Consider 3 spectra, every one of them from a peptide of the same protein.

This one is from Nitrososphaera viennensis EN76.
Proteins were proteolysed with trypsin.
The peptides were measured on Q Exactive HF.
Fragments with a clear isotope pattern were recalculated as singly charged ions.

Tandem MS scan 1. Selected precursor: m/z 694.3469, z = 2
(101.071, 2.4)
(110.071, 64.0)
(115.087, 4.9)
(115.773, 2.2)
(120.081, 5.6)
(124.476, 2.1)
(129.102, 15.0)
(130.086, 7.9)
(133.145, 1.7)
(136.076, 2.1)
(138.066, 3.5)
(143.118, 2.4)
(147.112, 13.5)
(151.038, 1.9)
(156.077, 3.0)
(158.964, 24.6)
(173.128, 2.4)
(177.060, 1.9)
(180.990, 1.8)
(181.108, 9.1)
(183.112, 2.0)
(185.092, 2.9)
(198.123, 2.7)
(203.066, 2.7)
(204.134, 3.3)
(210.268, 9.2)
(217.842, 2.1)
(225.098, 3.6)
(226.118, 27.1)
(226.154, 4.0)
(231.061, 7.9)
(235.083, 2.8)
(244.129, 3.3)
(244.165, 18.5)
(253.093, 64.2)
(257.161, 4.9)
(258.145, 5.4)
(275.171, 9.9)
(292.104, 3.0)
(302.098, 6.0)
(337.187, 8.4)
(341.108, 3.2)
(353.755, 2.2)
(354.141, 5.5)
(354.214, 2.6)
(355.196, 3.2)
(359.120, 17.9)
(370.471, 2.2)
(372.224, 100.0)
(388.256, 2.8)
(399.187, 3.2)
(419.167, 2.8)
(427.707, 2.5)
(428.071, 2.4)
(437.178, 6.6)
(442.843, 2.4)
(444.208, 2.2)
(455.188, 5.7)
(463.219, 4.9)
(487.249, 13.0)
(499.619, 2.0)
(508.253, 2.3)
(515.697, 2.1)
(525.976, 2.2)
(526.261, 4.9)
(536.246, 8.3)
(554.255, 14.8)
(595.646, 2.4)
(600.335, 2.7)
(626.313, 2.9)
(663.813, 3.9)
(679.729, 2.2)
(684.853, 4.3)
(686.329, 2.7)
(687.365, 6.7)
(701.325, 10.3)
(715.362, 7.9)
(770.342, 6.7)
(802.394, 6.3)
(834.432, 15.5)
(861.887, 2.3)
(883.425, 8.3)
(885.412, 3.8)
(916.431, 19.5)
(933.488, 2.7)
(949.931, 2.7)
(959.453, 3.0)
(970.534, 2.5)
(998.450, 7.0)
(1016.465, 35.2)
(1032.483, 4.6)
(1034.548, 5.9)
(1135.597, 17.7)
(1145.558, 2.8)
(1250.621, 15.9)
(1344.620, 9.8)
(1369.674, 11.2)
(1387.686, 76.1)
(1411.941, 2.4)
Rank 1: HDTTVFSIDPQK
Chance of being right: 99%
Peak assignments:
147.112 → y1
275.171 → y2
372.224 → y3
487.249 → y4
600.335 → y5
687.365 → y6
834.432 → y7
1034.548 → y9
1135.597 → y10
1250.621 → y11
253.093 → b2
354.141 → b3
455.188 → b4
554.255 → b5
701.325 → b6
1016.465 → b9
129.102 → y1-H2O
130.086 → y1-NH3
257.161 → y2-H2O
258.145 → y2-NH3
354.214 → y3-H2O
355.196 → y3-NH3
235.083 → b2-H2O
437.178 → b4-H2O
536.246 → b5-H2O
770.342 → b7-H2O
883.425 → b8-H2O
998.450 → b9-H2O
225.098 → a2
526.261 → a5
1387.686 → prec
198.123 → internal-PQ-CO
226.118 → internal-PQ
463.219 → internal-FSID
101.071 → imm. Q
110.071 → imm. H
120.081 → imm. F

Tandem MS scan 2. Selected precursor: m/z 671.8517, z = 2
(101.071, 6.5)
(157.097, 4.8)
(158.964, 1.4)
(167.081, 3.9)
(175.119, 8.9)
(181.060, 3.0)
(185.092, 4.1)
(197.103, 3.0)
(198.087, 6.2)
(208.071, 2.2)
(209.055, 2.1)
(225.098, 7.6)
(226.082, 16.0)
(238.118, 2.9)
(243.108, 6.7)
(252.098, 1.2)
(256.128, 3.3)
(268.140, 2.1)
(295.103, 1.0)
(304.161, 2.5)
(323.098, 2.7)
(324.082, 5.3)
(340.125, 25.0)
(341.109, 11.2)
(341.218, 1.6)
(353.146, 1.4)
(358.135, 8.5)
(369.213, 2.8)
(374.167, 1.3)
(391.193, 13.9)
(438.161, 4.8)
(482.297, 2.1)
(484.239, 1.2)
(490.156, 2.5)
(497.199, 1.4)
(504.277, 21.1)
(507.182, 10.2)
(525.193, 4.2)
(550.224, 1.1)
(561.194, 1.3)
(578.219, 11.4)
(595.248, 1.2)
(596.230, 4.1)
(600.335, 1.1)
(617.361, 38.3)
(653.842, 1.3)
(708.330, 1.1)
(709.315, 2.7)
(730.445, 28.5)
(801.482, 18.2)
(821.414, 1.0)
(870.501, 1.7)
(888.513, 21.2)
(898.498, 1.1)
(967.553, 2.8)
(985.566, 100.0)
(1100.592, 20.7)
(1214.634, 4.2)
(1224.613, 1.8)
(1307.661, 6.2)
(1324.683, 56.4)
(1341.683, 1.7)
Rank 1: QNDPSAIILSER
Chance of being right: 99%
Peak assignments:
175.119 → y1
304.161 → y2
391.193 → y3
504.277 → y4
617.361 → y5
730.445 → y6
801.482 → y7
888.513 → y8
985.566 → y9
1100.592 → y10
1214.634 → y11
243.108 → b2
358.135 → b3
374.167 → y3-NH3
600.335 → y5-NH3
870.501 → y8-H2O
967.553 → y9-H2O
225.098 → b2-H2O
226.082 → b2-NH3
340.125 → b3-H2O
341.109 → b3-NH3
438.161 → b4-NH3
525.193 → b5-NH3
595.248 → b6-H2O
596.230 → b6-NH3
708.330 → b7-H2O
709.315 → b7-NH3
821.414 → b8-H2O
101.071 → a1
157.097 → internal-PS-CO
167.081 → internal-PS-H2O
185.092 → internal-PS
238.118 → internal-PSA-H2O
256.128 → internal-PSA
369.213 → internal-PSAI
482.297 → internal-PSAII

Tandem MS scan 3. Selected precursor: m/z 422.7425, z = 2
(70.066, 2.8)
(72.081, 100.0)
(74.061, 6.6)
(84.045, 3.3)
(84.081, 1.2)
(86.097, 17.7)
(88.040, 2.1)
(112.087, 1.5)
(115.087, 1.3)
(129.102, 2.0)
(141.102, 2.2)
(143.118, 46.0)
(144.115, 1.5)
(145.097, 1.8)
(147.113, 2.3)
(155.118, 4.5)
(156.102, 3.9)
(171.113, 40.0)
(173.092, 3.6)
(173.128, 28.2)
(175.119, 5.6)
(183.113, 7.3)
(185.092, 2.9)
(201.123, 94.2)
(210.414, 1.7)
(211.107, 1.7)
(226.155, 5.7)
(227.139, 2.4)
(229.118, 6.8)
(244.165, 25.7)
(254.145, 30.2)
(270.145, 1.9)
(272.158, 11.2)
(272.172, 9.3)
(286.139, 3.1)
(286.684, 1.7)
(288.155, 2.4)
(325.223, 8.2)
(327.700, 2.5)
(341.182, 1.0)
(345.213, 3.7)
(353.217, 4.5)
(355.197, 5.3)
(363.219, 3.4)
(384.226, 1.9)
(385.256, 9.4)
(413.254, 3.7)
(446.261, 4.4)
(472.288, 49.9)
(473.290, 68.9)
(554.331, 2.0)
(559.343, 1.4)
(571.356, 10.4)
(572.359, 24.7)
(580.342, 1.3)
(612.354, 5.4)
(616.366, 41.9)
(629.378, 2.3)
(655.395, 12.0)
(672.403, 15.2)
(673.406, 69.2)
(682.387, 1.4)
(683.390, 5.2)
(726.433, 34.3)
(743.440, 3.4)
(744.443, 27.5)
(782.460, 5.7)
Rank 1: DIGITTPK
Chance of being right: 99%
Peak assignments:
147.113 → y1
244.165 → y2
345.213 → y3
446.261 → y4
559.343 → y5
616.366 → y6
229.118 → b2
286.139 → b3
129.102 → y1-H2O
226.155 → y2-H2O
227.139 → y2-NH3
211.107 → b2-H2O
88.040 → a1
201.123 → a2
272.158 → internal-GIT
70.066 → imm. P
74.061 → imm. T
84.081 → imm. K-NH3
86.097 → imm. L/I

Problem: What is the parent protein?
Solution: ABC efflux transporter, FtsX-domain permease protein (NVIE_028560, A0A060HPR4).

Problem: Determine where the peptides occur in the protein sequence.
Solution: HDTTVFSIDPQK (121-132), QNDPSAIILSER (150-161), DIGITTPK (262-269).

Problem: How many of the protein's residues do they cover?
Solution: They cover 32 of 416 residues (8%).